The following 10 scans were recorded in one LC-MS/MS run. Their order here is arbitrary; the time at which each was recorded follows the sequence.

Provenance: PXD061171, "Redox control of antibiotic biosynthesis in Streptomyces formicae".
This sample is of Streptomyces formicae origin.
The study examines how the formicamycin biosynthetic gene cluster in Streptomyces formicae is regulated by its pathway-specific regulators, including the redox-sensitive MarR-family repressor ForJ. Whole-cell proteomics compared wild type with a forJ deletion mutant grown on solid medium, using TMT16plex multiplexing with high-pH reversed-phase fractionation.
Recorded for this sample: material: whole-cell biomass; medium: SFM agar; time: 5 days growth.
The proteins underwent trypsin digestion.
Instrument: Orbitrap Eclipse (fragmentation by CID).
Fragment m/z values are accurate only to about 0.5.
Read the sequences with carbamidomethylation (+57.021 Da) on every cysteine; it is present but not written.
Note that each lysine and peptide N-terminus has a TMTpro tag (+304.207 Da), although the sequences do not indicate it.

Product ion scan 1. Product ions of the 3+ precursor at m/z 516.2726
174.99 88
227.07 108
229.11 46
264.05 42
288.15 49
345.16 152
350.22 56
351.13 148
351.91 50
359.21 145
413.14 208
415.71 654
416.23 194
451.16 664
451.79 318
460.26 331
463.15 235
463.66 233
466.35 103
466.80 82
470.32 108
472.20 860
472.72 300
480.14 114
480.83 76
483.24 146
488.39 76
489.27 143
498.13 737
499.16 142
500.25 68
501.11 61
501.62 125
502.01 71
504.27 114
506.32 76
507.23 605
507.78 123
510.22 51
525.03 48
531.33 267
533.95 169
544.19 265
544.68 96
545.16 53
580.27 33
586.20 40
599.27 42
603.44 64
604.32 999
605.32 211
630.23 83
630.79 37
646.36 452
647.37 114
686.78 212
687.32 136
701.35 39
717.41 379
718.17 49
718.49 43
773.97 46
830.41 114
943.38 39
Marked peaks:
- 174.99: y1 +R
- 288.15: y2 +I
- 345.16: y3 +G
- 460.26: y4 +D
- 531.33: y5 +A
- 646.36: y6 +D
- 717.41: y7 +A
- 359.21: y7 2+
- 943.38: y9 +PE
- 472.20: y9 2+
- 586.20: y11 2+ +LD
- 489.27: b2 +AL
- 604.32: b3 +D
- 701.35: b4 +P
- 830.41: b5 +E
- 451.16: b6 2+ +A
- 544.19: b8 2+ +DA
- 630.23: b10 2+ +DG
- 686.78: b11 2+ +I
- 350.22: y7-H2O 2+
- 605.32: b3 iso1
- 647.37: y6 iso1
Top hit: ALDPEADADGIR (99%)
tR = 60.8 min

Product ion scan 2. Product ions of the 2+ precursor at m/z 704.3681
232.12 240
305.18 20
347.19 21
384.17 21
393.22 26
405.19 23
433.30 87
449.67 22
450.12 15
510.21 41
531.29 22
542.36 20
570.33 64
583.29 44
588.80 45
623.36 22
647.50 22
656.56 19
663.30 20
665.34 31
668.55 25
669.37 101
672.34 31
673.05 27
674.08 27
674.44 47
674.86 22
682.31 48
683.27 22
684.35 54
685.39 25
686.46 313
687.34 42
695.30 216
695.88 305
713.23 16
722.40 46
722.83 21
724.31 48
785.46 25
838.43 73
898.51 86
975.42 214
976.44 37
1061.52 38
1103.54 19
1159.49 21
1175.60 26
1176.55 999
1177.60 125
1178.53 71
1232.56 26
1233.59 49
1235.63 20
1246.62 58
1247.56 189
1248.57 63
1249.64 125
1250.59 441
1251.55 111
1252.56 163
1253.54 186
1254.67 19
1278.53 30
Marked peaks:
- 232.12: y2 +GR
- 347.19: y3 +D
- 510.21: y4 +Y
- 623.36: y5 +L
- 724.31: y6 +T
- 838.43: y7 +N
- 975.42: y8 +H
- 433.30: b1 +Q
- 570.33: b2 +H
- 684.35: b3 +N
- 785.46: b4 +T
- 898.51: b5 +L
- 1061.52: b6 +Y
- 1176.55: b7 +D
- 1233.59: b8 +G
- 1159.49: b7-NH3
- 405.19: a1
- 542.36: a2
- 695.30: precursor-H2O 2+
- 685.39: b3 iso1
- 976.44: y8 iso1
- 1177.60: b7 iso1
Top hit: QHNTLYDGR (99%)
tR = 36.4 min

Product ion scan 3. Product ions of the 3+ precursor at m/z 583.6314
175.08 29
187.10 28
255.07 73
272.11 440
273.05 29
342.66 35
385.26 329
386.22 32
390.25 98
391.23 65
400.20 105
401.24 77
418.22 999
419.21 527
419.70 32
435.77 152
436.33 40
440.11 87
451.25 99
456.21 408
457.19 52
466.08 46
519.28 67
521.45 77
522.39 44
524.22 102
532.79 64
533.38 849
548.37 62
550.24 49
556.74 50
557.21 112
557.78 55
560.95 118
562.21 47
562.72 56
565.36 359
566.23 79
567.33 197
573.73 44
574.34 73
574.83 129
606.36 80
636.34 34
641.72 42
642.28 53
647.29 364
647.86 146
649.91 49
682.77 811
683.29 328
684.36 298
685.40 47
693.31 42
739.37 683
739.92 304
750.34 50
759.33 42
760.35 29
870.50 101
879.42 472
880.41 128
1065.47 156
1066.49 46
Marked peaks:
- 175.08: y1 +R
- 272.11: y2 +P
- 385.26: y3 +L
- 456.21: y4 +A
- 342.66: y6 2+ +VE
- 870.50: y7 +W
- 435.77: y7 2+
- 606.36: b3 +DGE
- 693.31: b4 +S
- 750.34: b5 +G
- 879.42: b6 +E
- 440.11: b6 2+
- 1065.47: b7 +W
- 533.38: b7 2+
- 647.29: b9 2+ +VE
- 682.77: b10 2+ +A
- 739.37: b11 2+ +L
- 567.33: y5-H2O
- 524.22: b7-H2O 2+
- 573.73: b8-H2O 2+
- 386.22: y3 iso1
- 457.19: y4 iso1
- 880.41: b6 iso1
- 1066.49: b7 iso1
Top hit: DGESGEWVEALPR (99%)
tR = 71.7 min

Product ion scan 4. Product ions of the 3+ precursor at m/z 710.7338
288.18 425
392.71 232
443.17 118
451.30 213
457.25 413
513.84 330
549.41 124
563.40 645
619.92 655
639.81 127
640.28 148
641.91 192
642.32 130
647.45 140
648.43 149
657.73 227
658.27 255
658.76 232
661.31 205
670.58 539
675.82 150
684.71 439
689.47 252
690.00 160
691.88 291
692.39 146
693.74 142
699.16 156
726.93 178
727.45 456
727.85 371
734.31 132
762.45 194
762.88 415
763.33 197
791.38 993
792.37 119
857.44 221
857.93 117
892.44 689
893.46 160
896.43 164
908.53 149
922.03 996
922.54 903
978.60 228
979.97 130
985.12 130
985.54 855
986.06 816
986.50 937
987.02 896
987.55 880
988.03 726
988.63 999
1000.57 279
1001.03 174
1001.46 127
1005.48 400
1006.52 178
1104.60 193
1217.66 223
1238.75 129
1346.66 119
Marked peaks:
- 288.18: y2 +LR
- 734.31: y6
- 791.38: y7 +G
- 892.44: y8 +T
- 1005.48: y9 +L
- 1104.60: y10 +V
- 1217.66: y11 +I
- 1346.66: y12 +E
- 392.71: b4 2+
- 457.25: b5 2+ +E
- 513.84: b6 2+ +I
- 563.40: b7 2+ +V
- 1238.75: b8 +L
- 619.92: b8 2+
- 670.58: b9 2+ +T
- 699.16: b10 2+ +G
- 727.45: b11 2+ +G
- 857.44: b13 2+ +PY
- 922.03: b14 2+ +E
- 978.60: b15 2+ +L
- 896.43: b5-NH3
- 690.00: b10-H2O 2+
- 792.37: y7 iso1
- 893.46: y8 iso1
- 1006.52: y9 iso1
Top hit: RPPEEIVLTGGPYELR (99%)
tR = 74.1 min

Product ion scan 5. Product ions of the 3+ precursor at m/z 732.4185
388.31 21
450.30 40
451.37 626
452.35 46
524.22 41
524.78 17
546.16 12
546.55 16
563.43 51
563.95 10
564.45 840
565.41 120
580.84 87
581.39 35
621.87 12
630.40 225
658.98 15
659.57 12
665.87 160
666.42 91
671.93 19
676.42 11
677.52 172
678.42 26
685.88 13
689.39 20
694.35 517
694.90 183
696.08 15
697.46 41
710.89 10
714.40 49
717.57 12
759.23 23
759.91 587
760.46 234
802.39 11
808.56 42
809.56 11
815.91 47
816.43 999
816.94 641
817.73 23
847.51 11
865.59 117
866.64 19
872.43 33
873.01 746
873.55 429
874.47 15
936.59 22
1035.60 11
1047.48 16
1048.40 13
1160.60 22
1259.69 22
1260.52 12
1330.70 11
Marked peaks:
- 451.37: y1 +K
- 564.45: y2 +I
- 677.52: y3 +I
- 808.56: y4 +M
- 865.59: y5 +G
- 936.59: y6 +A
- 1160.60: b7
- 580.84: b7 2+
- 1259.69: b8 +V
- 630.40: b8 2+
- 1330.70: b9 +A
- 665.87: b9 2+
- 694.35: b10 2+ +G
- 759.91: b11 2+ +M
- 816.43: b12 2+ +I
- 873.01: b13 2+ +I
- 452.35: y1 iso1
- 565.41: y2 iso1
- 678.42: y3 iso1
- 809.56: y4 iso1
- 866.64: y5 iso1
- 1260.52: b8 iso1
Top hit: YSNTNYIVAGMIIK (99%)
tR = 89.5 min

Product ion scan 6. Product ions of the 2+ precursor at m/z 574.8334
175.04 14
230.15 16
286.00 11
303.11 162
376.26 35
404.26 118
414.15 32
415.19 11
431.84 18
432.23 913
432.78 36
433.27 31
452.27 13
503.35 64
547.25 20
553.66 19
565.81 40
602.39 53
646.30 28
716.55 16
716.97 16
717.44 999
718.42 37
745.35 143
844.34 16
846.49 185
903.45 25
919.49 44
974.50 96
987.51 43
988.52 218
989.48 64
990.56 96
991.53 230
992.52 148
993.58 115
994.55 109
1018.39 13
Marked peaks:
- 303.11: y3 +GAR
- 432.23: y4 +E
- 646.30: y6 +VD
- 745.35: y7 +V
- 404.26: b1 +V
- 503.35: b2 +V
- 602.39: b3 +V
- 717.44: b4 +D
- 846.49: b5 +E
- 903.45: b6 +G
- 974.50: b7 +A
- 414.15: y4-H2O
- 376.26: a1
- 565.81: precursor-H2O 2+
- 718.42: b4 iso1
Top hit: VVVDEGAR (99%)
tR = 45.9 min

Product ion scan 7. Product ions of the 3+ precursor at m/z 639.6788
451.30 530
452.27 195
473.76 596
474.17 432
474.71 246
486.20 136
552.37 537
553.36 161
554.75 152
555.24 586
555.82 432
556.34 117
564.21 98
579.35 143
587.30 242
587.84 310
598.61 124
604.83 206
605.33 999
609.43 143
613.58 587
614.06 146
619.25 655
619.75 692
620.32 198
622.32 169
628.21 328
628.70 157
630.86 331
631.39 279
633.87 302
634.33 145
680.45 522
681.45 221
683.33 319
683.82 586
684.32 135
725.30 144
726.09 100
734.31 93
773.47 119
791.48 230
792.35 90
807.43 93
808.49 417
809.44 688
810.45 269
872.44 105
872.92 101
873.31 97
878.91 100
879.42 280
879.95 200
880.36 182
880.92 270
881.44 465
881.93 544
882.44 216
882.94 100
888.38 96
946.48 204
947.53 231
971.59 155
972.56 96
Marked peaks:
- 451.30: y1 +K
- 552.37: y2 +T
- 680.45: y3 +Q
- 808.49: y4 +Q
- 971.59: y5 +Y
- 486.20: y5 2+
- 809.44: b4
- 946.48: b5 +H
- 473.76: b5 2+
- 683.82: b8 2+ +YQQ
- 555.24: b6 2+ or y6 2+
- 619.25: y7 2+ or b7 2+
- 791.48: y4-NH3 or b4-H2O
- 633.87: precursor-H2O 3+
- 452.27: y1 iso1
- 553.36: y2 iso1
- 681.45: y3 iso1
- 810.45: b4 iso1
- 972.56: y5 iso1
Top hit: MMLEHYQQTK (99%)
tR = 61.0 min

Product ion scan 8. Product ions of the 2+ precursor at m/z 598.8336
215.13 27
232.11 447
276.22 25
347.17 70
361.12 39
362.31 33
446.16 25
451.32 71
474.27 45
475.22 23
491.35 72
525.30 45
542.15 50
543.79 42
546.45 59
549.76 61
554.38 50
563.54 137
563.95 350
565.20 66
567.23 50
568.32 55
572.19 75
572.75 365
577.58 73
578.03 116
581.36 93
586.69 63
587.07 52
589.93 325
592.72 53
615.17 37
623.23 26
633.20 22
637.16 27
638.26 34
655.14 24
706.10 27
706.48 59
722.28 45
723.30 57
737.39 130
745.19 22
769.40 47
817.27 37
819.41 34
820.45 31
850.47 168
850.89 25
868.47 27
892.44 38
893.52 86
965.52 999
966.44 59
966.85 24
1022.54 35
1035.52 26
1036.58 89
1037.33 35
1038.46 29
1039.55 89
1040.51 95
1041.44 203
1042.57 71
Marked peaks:
- 232.11: y2 +GR
- 347.17: y3 +D
- 491.35: b2 +GE
- 638.26: b3 +F
- 737.39: b4 +V
- 850.47: b5 +I
- 965.52: b6 +D
- 1022.54: b7 +G
- 215.13: y2-NH3
- 589.93: precursor-H2O 2+
- 966.44: b6 iso1
Top hit: GEFVIDGR (99%)
tR = 62.1 min

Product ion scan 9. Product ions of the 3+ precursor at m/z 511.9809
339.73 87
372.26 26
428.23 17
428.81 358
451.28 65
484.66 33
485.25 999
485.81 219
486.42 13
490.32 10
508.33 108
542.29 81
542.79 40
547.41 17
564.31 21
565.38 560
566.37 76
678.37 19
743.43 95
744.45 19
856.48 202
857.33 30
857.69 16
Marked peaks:
- 451.28: y1 +K
- 508.33: y2 +G
- 565.38: y3 +G
- 678.37: y4 +L
- 339.73: y4 2+
- 743.43: b4
- 372.26: b4 2+
- 856.48: b5 +L
- 428.81: b5 2+
- 485.25: b6 2+ +L
- 542.79: b8 2+ +GG
- 566.37: y3 iso1
- 744.45: b4 iso1
- 857.33: b5 iso1
Top hit: FYGALLGGK (99%)
tR = 85.4 min

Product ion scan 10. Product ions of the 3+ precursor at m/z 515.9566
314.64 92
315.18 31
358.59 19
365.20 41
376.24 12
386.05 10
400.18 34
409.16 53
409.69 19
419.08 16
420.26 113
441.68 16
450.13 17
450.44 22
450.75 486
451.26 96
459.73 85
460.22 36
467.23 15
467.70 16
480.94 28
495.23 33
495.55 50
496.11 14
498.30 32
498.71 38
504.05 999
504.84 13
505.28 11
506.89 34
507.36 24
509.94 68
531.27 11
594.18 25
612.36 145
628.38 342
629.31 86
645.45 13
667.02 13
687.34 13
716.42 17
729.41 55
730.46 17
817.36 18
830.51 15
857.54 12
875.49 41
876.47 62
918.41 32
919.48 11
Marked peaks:
- 628.38: y6
- 314.64: y6 2+
- 729.41: y7 +T
- 365.20: y7 2+
- 451.26: y9 2+ +AT
- 409.16: b6 2+
- 918.41: b7 +T
- 459.73: b7 2+
- 400.18: b6-H2O 2+
- 450.75: b7-H2O 2+
- 629.31: y6 iso1
- 730.46: y7 iso1
- 919.48: b7 iso1
Top hit: APGDATTPTGVVR (99%)
tR = 48.6 min